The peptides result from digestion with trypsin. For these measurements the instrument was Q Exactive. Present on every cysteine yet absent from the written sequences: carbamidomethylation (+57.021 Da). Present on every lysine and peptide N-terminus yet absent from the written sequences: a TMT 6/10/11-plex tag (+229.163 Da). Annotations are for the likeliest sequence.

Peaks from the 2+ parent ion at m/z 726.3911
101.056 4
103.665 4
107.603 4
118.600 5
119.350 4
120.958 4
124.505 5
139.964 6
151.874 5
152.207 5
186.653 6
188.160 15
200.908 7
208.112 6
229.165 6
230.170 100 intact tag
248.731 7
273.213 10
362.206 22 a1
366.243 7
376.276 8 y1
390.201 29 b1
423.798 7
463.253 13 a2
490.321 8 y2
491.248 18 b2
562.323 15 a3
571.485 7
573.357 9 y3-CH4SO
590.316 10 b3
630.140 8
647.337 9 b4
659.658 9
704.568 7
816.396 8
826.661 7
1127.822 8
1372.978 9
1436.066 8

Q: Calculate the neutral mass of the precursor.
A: M = (m/z − 1.00728) × 2 = 1450.768 Da.

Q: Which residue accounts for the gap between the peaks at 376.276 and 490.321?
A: The peaks are 114.045 apart, matching asparagine (N) with residue mass 114.043.

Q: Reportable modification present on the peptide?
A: Yes, modified as follows: oxidation on M7.

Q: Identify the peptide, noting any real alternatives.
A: CTVGPAM[Oxidation]NK [firm, 99%]

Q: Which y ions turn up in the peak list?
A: y1 and y2.

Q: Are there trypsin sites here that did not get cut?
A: None were missed.